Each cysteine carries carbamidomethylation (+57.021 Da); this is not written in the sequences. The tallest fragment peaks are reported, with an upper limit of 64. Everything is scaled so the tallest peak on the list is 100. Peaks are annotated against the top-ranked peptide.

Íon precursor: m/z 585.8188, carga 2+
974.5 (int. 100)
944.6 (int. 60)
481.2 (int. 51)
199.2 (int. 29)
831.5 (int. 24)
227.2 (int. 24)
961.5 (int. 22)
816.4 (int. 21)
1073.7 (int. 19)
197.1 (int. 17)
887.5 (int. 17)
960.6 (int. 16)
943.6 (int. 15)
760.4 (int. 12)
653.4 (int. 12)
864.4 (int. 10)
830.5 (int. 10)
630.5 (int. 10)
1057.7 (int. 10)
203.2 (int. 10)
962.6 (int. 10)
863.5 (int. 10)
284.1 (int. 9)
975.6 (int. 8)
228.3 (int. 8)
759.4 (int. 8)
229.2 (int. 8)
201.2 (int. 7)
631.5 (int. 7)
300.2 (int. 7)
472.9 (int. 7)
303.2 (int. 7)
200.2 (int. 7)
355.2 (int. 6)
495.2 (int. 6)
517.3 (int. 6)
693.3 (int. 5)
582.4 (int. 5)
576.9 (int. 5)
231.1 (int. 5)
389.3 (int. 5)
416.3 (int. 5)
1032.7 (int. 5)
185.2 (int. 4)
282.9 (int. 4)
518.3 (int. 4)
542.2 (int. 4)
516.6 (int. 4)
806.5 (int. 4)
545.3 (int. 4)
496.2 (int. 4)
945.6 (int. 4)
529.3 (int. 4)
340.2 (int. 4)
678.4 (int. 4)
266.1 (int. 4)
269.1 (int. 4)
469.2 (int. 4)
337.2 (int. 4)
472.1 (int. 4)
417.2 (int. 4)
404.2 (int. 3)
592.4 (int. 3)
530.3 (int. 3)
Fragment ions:
- 974.5: y_8
- 831.5: b_8-H2O
- 816.4: y_6
- 1073.7: y_9
- 197.1: b_2
- 887.5: y_7
- 653.4: y_5
- 284.1: b_3
- 975.6: y_8+i
- 355.2: b_4
- 582.4: y_4
- 576.9: precursor-H2O^2
- 518.3: b_5
- 266.1: b_3-H2O
- 469.2: y_3
- 337.2: b_4-H2O
Candidate peptides: {"PVSAYALFFR": 0.99}
Molecular formula: C58H83N13O13; Theoretical neutral mass: 1169.6233 Da; Share of listed intensity explained: 36%; Bonds covered: 7 of 9; Measured neutral mass: 1169.623 Da; Stretches of unproven order: F8-R10

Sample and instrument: The sample was obtained from Mus musculus. The sample: material: oncogene-expressing (E1A, HRas G12V) mouse embryonic fibroblasts; genotype: control shRNA (Renilla); medium: DMEM with 10% FBS. Protease for the digest: trypsin. Instrument = Orbitrap Eclipse; fragmentation = HCD. Fragment m/z values are accurate only to about 0.5.